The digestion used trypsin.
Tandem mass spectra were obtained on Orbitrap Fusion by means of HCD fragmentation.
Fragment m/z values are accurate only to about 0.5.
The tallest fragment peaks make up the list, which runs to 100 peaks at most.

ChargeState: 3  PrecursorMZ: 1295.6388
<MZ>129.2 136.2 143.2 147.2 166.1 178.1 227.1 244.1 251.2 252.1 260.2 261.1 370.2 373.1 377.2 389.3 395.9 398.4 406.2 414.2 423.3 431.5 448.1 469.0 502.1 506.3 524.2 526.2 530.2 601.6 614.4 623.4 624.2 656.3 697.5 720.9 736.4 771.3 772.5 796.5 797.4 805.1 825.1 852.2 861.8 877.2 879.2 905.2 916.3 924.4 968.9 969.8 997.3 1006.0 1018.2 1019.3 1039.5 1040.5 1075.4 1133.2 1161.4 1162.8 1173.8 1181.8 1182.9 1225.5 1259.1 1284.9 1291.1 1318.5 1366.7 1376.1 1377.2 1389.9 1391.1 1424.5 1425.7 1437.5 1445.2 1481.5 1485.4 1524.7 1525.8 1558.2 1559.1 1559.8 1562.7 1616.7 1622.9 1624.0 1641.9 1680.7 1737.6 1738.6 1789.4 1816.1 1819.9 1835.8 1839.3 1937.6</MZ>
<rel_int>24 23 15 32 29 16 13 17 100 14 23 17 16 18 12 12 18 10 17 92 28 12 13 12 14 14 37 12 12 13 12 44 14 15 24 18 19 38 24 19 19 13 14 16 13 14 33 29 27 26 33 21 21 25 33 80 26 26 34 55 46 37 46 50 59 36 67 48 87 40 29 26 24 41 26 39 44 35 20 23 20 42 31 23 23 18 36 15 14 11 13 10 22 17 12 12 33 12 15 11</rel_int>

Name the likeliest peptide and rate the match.
IHYNKDGSYDMQIQDKVLNVSGELVNEGDVTYIK (firm, 99%)

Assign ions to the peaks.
[(129.2, "y1-H2O"), (136.2, "Imm-Y"), (147.2, "y1"), (251.2, "b2"), (260.2, "y2"), (398.4, "y7++"), (414.2, "b3"), (423.3, "y3"), (506.3, "y4-H2O"), (524.2, "y4"), (623.4, "y5"), (624.2, "y5 isotope"), (656.3, "b5"), (771.3, "b6"), (879.2, "b23+++"), (905.2, "b15++"), (924.4, "y8"), (968.9, "b16++"), (1018.2, "b17++"), (1075.4, "b18++"), (1181.8, "b20++"), (1225.5, "b21++"), (1318.5, "b23++"), (1424.5, "b25++"), (1481.5, "b26++"), (1558.2, "y28++"), (1622.9, "y15 or b29-H2O++")]

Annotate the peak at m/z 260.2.
At m/z 260.2 the ion is y2, which denotes the last 2 residues (IK), charge 1+.

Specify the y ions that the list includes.
y1, y2, y3, y4, y5, y7, y8 and y28.

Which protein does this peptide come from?
Methylcrotonoyl-CoA carboxylase subunit alpha, mitochondrial (mccc1.S, Q6GMB7), residues 560 to 593 (not unique: other genes encoding it, 1).